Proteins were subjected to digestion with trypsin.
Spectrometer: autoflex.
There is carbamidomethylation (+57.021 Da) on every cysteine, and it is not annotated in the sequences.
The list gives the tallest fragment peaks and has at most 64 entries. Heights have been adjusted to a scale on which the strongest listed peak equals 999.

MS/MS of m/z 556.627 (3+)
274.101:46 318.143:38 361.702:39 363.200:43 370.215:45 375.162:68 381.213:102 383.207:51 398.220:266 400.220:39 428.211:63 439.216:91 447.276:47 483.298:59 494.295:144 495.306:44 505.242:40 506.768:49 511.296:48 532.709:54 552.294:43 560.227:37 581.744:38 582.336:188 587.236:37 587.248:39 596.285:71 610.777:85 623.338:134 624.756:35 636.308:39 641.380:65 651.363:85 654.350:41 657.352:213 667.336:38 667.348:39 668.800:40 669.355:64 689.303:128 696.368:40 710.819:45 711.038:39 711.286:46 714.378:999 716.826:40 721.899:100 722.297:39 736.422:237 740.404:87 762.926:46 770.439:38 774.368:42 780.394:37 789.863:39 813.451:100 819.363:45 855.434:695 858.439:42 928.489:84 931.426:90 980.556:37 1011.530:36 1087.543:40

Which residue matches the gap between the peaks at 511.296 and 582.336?
The match is alanine (A): gap 71.040, residue mass 71.037.

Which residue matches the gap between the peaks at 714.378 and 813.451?
The step is 99.073; valine (V) has residue mass 99.068 and matches it.

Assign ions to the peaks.
381.213 = y3 | 494.295 = y4 | 657.352 = y5 | 714.378 = y6 | 813.451 = y7 | 928.489 = y8 | 398.220 = b3 | 511.296 = b4 | 582.336 = b5 | 740.404 = b7 | 855.434 = b8 | 1011.530 = b10 | 363.200 = y3-H2O | 696.368 = y6-H2O | 651.363 = b6-H2O | 361.702 = b7-H2O++ | 274.101 = int SAD

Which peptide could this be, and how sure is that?
FLHLASADVGYLFSK
Estimated probability: 0.99
Other candidates: n/a